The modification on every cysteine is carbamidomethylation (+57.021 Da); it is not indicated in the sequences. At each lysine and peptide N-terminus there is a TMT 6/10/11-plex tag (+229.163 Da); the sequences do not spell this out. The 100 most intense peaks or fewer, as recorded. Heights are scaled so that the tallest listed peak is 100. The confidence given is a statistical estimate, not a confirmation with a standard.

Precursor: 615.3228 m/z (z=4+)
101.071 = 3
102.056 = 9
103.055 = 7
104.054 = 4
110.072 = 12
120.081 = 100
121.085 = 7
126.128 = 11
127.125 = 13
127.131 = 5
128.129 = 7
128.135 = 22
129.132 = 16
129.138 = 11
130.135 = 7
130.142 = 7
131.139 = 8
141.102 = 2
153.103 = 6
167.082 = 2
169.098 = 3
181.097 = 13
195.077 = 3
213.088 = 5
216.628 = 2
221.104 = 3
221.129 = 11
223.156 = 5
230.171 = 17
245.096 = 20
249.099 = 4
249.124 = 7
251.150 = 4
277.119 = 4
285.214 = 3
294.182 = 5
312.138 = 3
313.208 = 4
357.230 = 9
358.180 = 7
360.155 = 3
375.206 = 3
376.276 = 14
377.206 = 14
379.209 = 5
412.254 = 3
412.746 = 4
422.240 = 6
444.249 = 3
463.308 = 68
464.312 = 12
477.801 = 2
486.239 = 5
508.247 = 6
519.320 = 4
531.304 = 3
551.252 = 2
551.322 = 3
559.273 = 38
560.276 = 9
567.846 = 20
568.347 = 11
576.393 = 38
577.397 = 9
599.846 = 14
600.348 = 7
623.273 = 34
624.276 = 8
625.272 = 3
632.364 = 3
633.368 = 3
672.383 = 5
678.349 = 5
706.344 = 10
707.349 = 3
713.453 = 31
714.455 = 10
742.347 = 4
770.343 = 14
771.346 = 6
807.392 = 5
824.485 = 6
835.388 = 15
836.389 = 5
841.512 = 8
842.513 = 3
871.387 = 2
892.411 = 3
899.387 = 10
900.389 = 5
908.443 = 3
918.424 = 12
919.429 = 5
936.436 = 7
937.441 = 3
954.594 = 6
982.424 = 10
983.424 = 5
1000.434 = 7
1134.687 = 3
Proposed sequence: M[+15.9949]MDFETFLPM[+15.9949]LQHISK [strong, 95%]; else MM[+15.9949]DFETFLPM[+15.9949]LQHISK [very weak, 5%]
Modified residues: oxidation on M1 and oxidation on M10
Elemental formula: C105[13C]8H178N22[15N]2O30S3
Monoisotopic mass: 2457.2512 Da
Precursor error: +4.4 ppm
From protein: Myosin light chain 3 (Myl3, P09542)
Residues: 117-132
Taxon: Mus musculus
Measured neutral mass: 2457.262 Da
What each peak is, taking the likeliest candidate: 120.081 = immonium F | 463.308 = y2 | 576.393 = y3 | 559.273 = b3-CH4SO | 623.273 = b3 | 713.453 = y4 | 128.135 = reporter | 245.096 = internal PM[+15.9949] | 567.846 = y8-CH4SO^2 | 230.171 = cleaved tag | 129.132 = reporter | 835.388 = b5-CH4SO | 770.343 = b4 | 377.206 = b1 | 376.276 = y1 | 599.846 = y8^2 | 127.125 = reporter | 110.072 = immonium H | 464.312 = y2 iso1 | 126.128 = reporter | 221.129 = internal TF-CO | 568.347 = y8-CH4SO^2 iso1 | 129.138 = reporter | 899.387 = b5 | 982.424 = b6-H2O | 706.344 = b4-CH4SO | 714.455 = y4 iso1 | 102.056 = immonium E | 357.230 = y4^2 | 560.276 = b3-CH4SO iso1 | 577.397 = y3 iso1 | 131.139 = reporter | 841.512 = y5 | 624.276 = b3 iso1 | 600.348 = y8^2 iso1 | 358.180 = internal LPM[+15.9949] | 936.436 = b6-CH4SO | 121.085 = immonium F iso1 | 128.129 = reporter | 130.135 = reporter | 130.142 = reporter | 1000.434 = b6 | 249.124 = internal TF | 954.594 = y6 | 824.485 = y5-NH3 | 508.247 = b2 | 771.346 = b4 iso1 | 127.131 = reporter | 486.239 = internal PM[+15.9949]LQ | 836.389 = b5-CH4SO iso1 | 223.156 = y2-H2O^2 | 900.389 = b5 iso1 | 379.209 = internal LQH | 983.424 = b6-H2O iso1 | 251.150 = internal HI | 104.054 = immonium M | 519.320 = y7-CH4SO^2 | 277.119 = internal FE | 742.347 = a4 | 412.746 = y5-NH3^2 | 842.513 = y5 iso1 | 1134.687 = y8-CH4SO | 444.249 = b2-CH4SO | 937.441 = b6-CH4SO iso1 | 101.071 = immonium Q | 412.254 = y5-H2O^2 | 707.349 = b4-CH4SO iso1 | 551.322 = y7^2 | 477.801 = y6^2 | 871.387 = a5

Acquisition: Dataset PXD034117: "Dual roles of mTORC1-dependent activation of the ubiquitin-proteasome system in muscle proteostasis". Source organism: Mus musculus. Sample conditions: material: skeletal muscle. Proteolytic enzyme: trypsin. Data were collected on Q Exactive HF.